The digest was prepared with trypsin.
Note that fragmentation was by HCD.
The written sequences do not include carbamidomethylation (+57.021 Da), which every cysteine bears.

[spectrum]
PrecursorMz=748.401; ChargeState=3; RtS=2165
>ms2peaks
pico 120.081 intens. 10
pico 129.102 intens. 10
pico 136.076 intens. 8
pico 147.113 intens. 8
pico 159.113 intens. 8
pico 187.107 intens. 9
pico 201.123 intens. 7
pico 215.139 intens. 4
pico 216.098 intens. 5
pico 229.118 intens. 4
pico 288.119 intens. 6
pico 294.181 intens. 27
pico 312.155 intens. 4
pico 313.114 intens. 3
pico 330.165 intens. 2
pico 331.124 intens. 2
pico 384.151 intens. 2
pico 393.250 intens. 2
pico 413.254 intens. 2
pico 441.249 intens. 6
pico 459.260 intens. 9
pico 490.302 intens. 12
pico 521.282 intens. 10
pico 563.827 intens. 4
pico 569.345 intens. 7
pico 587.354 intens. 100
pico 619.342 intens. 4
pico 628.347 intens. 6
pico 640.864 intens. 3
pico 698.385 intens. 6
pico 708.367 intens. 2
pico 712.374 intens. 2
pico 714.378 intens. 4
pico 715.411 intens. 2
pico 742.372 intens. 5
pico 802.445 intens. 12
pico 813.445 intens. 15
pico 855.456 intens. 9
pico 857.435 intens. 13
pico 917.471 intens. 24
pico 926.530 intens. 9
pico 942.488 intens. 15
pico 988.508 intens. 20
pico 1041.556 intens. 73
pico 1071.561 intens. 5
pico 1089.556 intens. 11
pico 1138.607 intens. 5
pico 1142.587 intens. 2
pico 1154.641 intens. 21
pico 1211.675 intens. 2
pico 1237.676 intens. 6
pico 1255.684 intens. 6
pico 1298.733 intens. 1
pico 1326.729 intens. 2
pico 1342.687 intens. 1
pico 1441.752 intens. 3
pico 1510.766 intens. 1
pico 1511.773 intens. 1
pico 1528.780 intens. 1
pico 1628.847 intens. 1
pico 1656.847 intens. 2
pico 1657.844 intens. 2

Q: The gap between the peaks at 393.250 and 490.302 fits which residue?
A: Observed 97.052, residue mass 97.053, matched to proline (P).

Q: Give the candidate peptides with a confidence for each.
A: VSLERLDLDLTADSQPPVFK (prob. 99%)

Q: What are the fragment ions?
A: y5 587.354, b9 1041.556, y2 294.181, y8 917.471, b10 1154.641, y9 988.508, b7 813.445, y4 490.302, y7 802.445, y10 1089.556, y1-H2O 129.102, imm F 120.081, b9 2+ 521.282, b8 926.530, b2 187.107, y1 147.113, a2 159.113, int(SL) 201.123, int(PPVF) 441.249, int(TAD) 288.119, y6-NH3 698.385, b11 2+ 628.347, b11-H2O 1237.676, b11 1255.684, int(SQ) 216.098, int(LD) 229.118, int(SLE-H2O) 312.155, b11-H2O 2+ 619.342, int(LT) 215.139, b13 1441.752, int(DSQ-H2O) 313.114, b12 1326.729, b15 M+1 1657.844, y3 393.250, int(SLE) 330.165, int(DSQ) 331.124, b15 1656.847, b13-H2O 2+ 712.374, y6 715.411, b14 1528.780, a12 1298.733, a15 1628.847, b14-H2O M+1 1511.773, b14-H2O 1510.766

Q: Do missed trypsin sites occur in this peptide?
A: Yes, 1; the enzyme did not cut after R5.

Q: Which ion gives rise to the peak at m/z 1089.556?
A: The ion y10 gives the peak at m/z 1089.556; it corresponds to the last 10 residues (TADSQPPVFK), charge 1+.

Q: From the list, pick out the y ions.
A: y1, y2, y3, y4, y5, y6, y7, y8, y9 and y10.

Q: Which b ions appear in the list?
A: b2, b7, b8, b9, b10, b11, b12, b13, b14 and b15.